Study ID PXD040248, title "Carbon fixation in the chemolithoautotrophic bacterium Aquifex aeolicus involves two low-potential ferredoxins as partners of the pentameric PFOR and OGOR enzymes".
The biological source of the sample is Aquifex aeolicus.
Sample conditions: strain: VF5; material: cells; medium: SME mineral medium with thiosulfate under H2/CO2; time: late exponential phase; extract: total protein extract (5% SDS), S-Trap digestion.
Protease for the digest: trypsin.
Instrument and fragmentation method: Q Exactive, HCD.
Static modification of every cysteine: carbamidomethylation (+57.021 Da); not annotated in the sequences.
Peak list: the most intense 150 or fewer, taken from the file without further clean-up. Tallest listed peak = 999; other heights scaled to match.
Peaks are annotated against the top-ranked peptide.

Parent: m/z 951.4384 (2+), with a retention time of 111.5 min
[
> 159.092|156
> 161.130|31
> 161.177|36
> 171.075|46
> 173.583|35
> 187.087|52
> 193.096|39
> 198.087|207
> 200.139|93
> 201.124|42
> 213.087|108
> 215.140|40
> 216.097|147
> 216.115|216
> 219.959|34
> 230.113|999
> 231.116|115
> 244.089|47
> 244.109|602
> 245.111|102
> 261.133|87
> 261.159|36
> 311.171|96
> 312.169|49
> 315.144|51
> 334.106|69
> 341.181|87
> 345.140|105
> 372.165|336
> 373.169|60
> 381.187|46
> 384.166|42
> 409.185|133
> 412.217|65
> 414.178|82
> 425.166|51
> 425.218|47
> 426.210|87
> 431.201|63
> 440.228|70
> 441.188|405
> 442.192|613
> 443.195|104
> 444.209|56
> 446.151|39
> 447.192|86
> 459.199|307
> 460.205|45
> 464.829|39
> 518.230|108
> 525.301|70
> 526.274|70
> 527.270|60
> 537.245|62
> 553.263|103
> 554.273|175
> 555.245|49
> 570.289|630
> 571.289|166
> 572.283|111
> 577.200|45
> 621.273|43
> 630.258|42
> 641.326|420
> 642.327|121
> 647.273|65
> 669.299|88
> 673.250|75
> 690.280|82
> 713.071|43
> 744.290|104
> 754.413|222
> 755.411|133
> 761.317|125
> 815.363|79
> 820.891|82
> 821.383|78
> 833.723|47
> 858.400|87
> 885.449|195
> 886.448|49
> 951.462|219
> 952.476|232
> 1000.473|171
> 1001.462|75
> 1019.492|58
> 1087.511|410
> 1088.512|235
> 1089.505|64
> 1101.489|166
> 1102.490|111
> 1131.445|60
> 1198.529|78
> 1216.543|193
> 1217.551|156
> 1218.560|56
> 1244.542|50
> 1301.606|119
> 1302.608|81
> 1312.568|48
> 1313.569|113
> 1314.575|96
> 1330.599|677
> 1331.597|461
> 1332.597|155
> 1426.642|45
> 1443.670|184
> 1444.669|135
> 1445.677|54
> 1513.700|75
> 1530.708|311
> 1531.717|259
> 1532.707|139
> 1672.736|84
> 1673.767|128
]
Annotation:
| m/z | ion |
|---|---|
| 230.11 | y2 +PN |
| 345.14 | y3 +D |
| 442.19 | y4 +P |
| 570.29 | y5 +K |
| 641.33 | y6 +A |
| 754.41 | y7 +L |
| 885.45 | y8 +M |
| 1000.47 | y9 +D |
| 1087.51 | y10 +S |
| 1216.54 | y11 +E |
| 1330.60 | y12 +N |
| 1443.67 | y13 +I |
| 1530.71 | y14 +S |
| 244.11 | b2 +GW |
| 372.17 | b3 +Q |
| 459.20 | b4 +S |
| 572.28 | b5 +I |
| 815.36 | b7 +NE |
| 1672.74 | b15 |
| 213.09 | y2-NH3 |
| 425.17 | y4-NH3 |
| 553.26 | y5-NH3 |
| 1198.53 | y11-H2O |
| 1312.57 | y12-H2O |
| 1313.57 | y12-NH3 |
| 1426.64 | y13-NH3 |
| 1513.70 | y14-NH3 |
| 820.89 | y15-H2O^2+ |
| 441.19 | b4-H2O |
| 554.27 | b5-H2O |
| 669.30 | b6-NH3 |
| 1131.45 | b10-NH3 |
| 1244.54 | b11-NH3 |
| 216.12 | a2 |
| 431.20 | a4 |
| 198.09 | int. QS-H2O |
| 200.14 | int. AK |
| 201.12 | int. SI |
| 216.10 | int. QS |
| 315.14 | int. WQ |
| 334.11 | int. SDM |
| 341.18 | int. KPD |
| 412.22 | int. AKPD |
| 444.21 | int. SINE |
| 446.15 | int. NESD |
| 447.19 | int. SDML |
| 159.09 | immonium W |
| 231.12 | y2 M+1 |
| 245.11 | b2 M+1 |
| 373.17 | b3 M+1 |
| 443.20 | y4 M+1 |
| 460.21 | b4 M+1 |
| 571.29 | y5 M+1 |
| 642.33 | y6 M+1 |
| 755.41 | y7 M+1 |
| 886.45 | y8 M+1 |
| 1088.51 | y10 M+1 |
| 1217.55 | y11 M+1 |
| 1218.56 | y11 M+2 |
| 1314.58 | y12-NH3 M+1 |
| 1331.60 | y12 M+1 |
| 1332.60 | y12 M+2 |
| 1444.67 | y13 M+1 |
| 1445.68 | y13 M+2 |
| 1531.72 | y14 M+1 |
Possible peptides: {"GWQSINESDMLAKPDPN": 0.99}
Chemical formula: C81H124N22O29S
Calculated mass: 1900.8625 Da
Precursor mass error: -0.1 ppm
Cleavages seen: 14 of 16
Source protein: Glutamine synthetase (glnA, O66514)
Protein positions: 60-76
Organism: Aquifex aeolicus
Observed mass: 1900.862 Da
Cleavage: one end was not made by the enzyme